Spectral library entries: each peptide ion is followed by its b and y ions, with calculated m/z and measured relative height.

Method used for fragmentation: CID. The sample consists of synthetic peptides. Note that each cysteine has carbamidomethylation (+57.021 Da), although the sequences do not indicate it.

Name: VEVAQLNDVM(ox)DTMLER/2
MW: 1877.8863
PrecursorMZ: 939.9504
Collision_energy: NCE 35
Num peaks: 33
304.162 3 y2
328.187 3 b3
399.224 5 b4
417.246 8 y3
527.282 5 b5
548.286 9 y4
563.249 2 y9²⁺
620.271 1 y10²⁺
640.366 13 b6
649.334 13 y5
676.813 4 y11²⁺
740.842 6 y12²⁺
754.409 9 b7
764.361 16 y6
776.361 15 y13²⁺
825.895 19 y14²⁺
869.436 13 b8
890.416 9 y15²⁺
911.396 100 y7
968.505 5 b9
1010.465 19 y8
1115.540 6 b10
1125.491 29 y9
1230.567 6 b11
1239.534 57 y10
1331.615 9 b12
1352.618 30 y11
1462.655 5 b13
1480.677 12 y12
1551.714 7 y13
1575.739 3 b14
1650.783 1 y14
1704.782 6 b15

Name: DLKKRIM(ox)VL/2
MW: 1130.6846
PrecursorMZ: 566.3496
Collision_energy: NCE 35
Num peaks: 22
229.118 1 b2
231.170 3 y2
243.158 1 b4²⁺
321.208 1 b5²⁺
324.199 1 y5²⁺
357.213 3 b3
378.206 4 y3
388.247 1 y6²⁺
451.268 16 b7²⁺
452.294 57 y7²⁺
485.308 4 b4
491.290 4 y4
500.802 44 b8²⁺
508.836 100 y8²⁺
641.409 5 b5
647.391 20 y5
754.493 6 b6
775.486 38 y6
901.529 3 b7
903.581 6 y7
1000.597 1 b8
1016.665 1 y8

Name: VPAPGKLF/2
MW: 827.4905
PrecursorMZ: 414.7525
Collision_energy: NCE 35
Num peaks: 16
166.086 3 y1
197.128 11 b2
268.166 12 b3
279.170 2 y2
281.173 4 y5²⁺
316.692 9 y6²⁺
332.213 1 b7²⁺
365.218 100 b4
407.265 1 y3
422.240 1 b5
464.287 2 y4
550.335 2 b6
561.340 32 y5
632.377 24 y6
663.419 2 b7
729.429 5 y7

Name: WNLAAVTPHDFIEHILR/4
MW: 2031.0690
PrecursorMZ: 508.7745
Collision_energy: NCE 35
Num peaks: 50
175.119 1 y1
180.120 1 y4³⁺
201.147 1 y3²⁺
223.134 1 y5³⁺
260.829 1 y6³⁺
269.677 4 y4²⁺
288.203 2 y2
301.130 18 b2
334.198 1 y5²⁺
348.194 1 y8³⁺
393.880 7 y9³⁺
401.287 5 y3
414.214 9 b3
426.231 28 y10³⁺
459.914 26 y11³⁺
464.274 11 y7²⁺
485.251 5 b4
492.937 27 y12³⁺
495.761 5 b9²⁺
516.616 30 y13³⁺
521.788 5 y8²⁺
538.346 4 y4
540.295 78 y14³⁺
553.275 2 b10²⁺
556.288 2 b5
577.990 100 y15³⁺
582.298 1 b15³⁺
590.317 9 y9²⁺
616.004 16 y16³⁺
619.993 1 b16³⁺
626.809 1 b11²⁺
638.844 48 y10²⁺
655.356 2 b6
667.389 2 y5
683.351 1 b12²⁺
689.367 30 y11²⁺
738.902 17 y12²⁺
747.872 1 b13²⁺
756.404 1 b7
774.420 33 y13²⁺
780.473 1 y6
809.939 18 y14²⁺
816.402 1 b14²⁺
853.457 1 b8
866.481 1 y15²⁺
872.944 1 b15²⁺
923.502 1 y16²⁺
927.541 1 y7
929.486 1 b16²⁺
1042.568 1 y8

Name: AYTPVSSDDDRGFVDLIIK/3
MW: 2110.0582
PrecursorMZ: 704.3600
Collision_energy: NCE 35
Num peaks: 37
235.108 3 b2
260.197 1 y2
301.200 1 y5²⁺
336.155 9 b3
373.281 1 y3
424.268 1 y7²⁺
433.208 1 b4
486.365 3 y4
530.829 3 y9²⁺
532.277 1 b5
588.343 15 y10²⁺
601.392 2 y5
604.265 1 b11²⁺
619.309 2 b6
632.776 1 b12²⁺
645.856 4 y11²⁺
700.460 1 y6
746.886 4 y13²⁺
755.844 1 b14²⁺
790.402 13 y14²⁺
813.358 1 b15²⁺
821.368 1 b8
839.936 24 y15²⁺
847.529 1 y7
888.462 100 y16²⁺
904.550 1 y8
926.442 1 b17²⁺
936.395 1 b9
938.986 36 y17²⁺
982.984 1 b18²⁺
1020.518 1 y18²⁺
1051.422 1 b10
1060.651 1 y9
1175.678 1 y10
1264.544 1 b12
1290.705 1 y11
1510.681 1 b14

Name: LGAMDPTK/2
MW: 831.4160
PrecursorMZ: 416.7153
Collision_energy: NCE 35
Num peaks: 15
147.113 7 y1
171.113 42 b2
242.150 16 b3
248.160 4 y2
296.144 6 y5²⁺
345.213 53 y3
360.173 5 y7²⁺
373.190 18 b4
460.240 26 y4
488.217 86 b5
585.270 5 b6
591.281 43 y5
662.318 95 y6
686.318 6 b7
719.339 100 y7